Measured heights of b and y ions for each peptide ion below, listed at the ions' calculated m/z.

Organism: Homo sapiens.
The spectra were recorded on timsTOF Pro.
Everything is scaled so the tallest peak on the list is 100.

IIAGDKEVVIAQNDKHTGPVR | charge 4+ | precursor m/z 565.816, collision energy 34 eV
428.262 37 y(4)
529.309 74 y(5)
576.299 16 y(10)++
598.356 46 b(6)
611.818 73 y(11)++
666.368 57 y(6)
668.360 100 y(12)++
717.894 20 y(13)++
727.398 20 b(7)
794.463 32 y(7)
826.467 69 b(8)
925.535 16 b(9)
1023.533 37 y(9)

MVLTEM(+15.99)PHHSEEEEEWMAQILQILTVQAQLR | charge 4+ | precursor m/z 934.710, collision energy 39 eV
487.299 49 y(4)
615.357 100 y(5)
714.426 62 y(6)
815.473 68 y(7)
848.353 7 b(14)++
912.874 60 b(15)++
928.557 60 y(8)
1021.067 74 y(17)++
1041.641 43 y(9)
1071.434 62 b(17)++
1106.953 65 b(18)++
1169.700 65 y(10)
1170.982 51 b(19)++
1227.524 60 b(20)++
1282.784 35 y(11)

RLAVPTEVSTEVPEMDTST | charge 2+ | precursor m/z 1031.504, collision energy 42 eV
341.230 100 b(3)
440.298 50 b(4)
537.351 37 b(5)
554.213 48 y(5)
767.441 45 b(7)
780.308 84 y(7)
866.509 9 b(8)
879.376 42 y(8)
1054.589 46 b(10)
1183.632 48 b(11)
1196.499 10 y(11)
1282.700 56 b(12)